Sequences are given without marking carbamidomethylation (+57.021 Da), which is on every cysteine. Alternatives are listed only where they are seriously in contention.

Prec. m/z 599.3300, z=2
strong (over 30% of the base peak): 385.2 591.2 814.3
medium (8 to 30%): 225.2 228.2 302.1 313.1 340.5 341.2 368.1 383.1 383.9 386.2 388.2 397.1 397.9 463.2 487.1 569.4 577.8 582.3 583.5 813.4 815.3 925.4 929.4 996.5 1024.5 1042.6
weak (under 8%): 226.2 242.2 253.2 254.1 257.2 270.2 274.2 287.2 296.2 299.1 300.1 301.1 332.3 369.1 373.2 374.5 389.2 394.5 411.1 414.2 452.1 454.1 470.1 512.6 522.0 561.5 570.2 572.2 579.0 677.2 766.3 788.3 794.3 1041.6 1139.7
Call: RIDHTGIMVR (confidence 99%)
Calculated monoisotopic mass: 1196.6448 Da | Mass error: +0.5 ppm | Cleavages seen: 4 of 9 | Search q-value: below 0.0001 | Species: Bacillus subtilis
Peak assignments: 274.2 [y2], 813.4 [y7], 1041.6 [y9], 270.2 [b2], 385.2 [b3], 257.2 [y2-NH3], 388.2 [y3-NH3], 1024.5 [y9-NH3], 253.2 [b2-NH3], 368.1 [b3-NH3], 242.2 [a2], 591.2 [parent-NH3^2+]

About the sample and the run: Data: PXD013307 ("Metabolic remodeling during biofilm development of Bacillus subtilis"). Sample: Bacillus subtilis subsp. subtilis NCIB 3610 = ATCC 6051 = DSM 10. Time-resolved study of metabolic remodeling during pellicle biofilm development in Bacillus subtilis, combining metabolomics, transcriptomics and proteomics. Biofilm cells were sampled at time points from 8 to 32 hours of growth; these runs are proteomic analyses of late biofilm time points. Sample details: strain: NCIB 3610; material: pellicle biofilm cells; time: 32 h. Proteins were digested with trypsin. Fragmentation = HCD. MS2 resolution: low (0.5 m/z tolerance).